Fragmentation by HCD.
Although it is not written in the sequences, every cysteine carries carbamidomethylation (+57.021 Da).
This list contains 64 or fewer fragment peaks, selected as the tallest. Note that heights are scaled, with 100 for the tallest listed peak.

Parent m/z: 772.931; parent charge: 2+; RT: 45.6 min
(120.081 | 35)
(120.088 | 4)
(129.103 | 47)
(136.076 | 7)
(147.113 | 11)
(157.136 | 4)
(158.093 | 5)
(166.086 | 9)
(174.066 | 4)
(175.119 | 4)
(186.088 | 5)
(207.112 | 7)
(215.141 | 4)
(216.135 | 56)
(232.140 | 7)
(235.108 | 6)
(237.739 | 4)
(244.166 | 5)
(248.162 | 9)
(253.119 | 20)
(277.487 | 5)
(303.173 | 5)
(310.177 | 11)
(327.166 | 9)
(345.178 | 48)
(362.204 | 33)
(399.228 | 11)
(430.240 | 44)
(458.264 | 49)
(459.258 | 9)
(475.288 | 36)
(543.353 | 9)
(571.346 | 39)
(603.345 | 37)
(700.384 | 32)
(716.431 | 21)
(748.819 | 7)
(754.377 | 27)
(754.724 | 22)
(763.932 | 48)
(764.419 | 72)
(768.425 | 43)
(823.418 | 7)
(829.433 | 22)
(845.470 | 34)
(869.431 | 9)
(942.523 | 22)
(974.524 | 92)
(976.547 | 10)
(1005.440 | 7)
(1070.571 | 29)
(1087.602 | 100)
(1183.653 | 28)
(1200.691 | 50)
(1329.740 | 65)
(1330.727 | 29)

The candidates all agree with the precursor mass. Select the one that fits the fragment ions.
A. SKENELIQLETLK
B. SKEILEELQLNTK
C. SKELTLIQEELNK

Which one? B, SKEILEELQLNTK.

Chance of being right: 99%
Fragment matches: y1 (147.113) | y2 (248.162) | y3 (362.204) | y4 (475.288) | y5 (603.345) | y6 (716.431) | y7 (845.470) | y8 (974.524) | y9 (1087.602) | y10 (1200.691) | y11 (1329.740) | b2 (216.135) | b3 (345.178) | b4 (458.264) | b5 (571.346) | b6 (700.384) | b7 (829.433) | b8 (942.523) | b9 (1070.571) | b10 (1183.653) | y1-H2O (129.103) | b3-H2O (327.166) | a5 (543.353) | p-H2O(2+) (763.932) | p-NH3(2+) (764.419)